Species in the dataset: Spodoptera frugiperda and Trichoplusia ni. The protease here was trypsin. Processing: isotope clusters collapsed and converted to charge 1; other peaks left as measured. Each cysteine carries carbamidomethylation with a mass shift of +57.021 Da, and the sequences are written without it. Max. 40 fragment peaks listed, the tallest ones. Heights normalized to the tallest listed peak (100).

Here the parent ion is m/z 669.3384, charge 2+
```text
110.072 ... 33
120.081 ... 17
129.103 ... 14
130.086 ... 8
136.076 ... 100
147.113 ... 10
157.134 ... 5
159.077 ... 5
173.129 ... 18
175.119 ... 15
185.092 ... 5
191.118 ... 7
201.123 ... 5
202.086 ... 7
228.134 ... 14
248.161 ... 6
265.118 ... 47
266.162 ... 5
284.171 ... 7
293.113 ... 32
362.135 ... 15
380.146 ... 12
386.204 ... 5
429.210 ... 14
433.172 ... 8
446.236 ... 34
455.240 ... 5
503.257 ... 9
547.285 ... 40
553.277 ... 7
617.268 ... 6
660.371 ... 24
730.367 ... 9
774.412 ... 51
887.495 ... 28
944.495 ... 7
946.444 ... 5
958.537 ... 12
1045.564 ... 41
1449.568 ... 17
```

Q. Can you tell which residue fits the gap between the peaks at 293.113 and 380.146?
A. gap=87.033; residue=serine (S); residue mass=87.032

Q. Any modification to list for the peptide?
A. Modifications to report: none.

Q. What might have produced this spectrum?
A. YESALNITPSSR
Estimated confidence: secure

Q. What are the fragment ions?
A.
| m/z | ion |
|---|---|
| 136.076 | Imm-Y |
| 774.412 | y7+ |
| 265.118 | a2+ |
| 1045.564 | y10+ |
| 547.285 | y5+ |
| 446.236 | y4+ |
| 293.113 | b2+ |
| 887.495 | y8+ |
| 660.371 | y6+ |
| 362.135 | b3-H2O+ |
| 175.119 | y1+ |
| 429.210 | y4-NH3+ |
| 228.134 | internal LN |
| 958.537 | y9+ |
| 380.146 | b3+ |
| 433.172 | b4-H2O+ |
| 185.092 | internal PS |
| 386.204 | internal SALN |
| 159.077 | internal SA |

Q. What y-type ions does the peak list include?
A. y1, y4, y5, y6, y7, y8, y9 and y10.

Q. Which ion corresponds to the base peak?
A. m/z 136.076 is due to Imm-Y, that is, the immonium ion of tyrosine.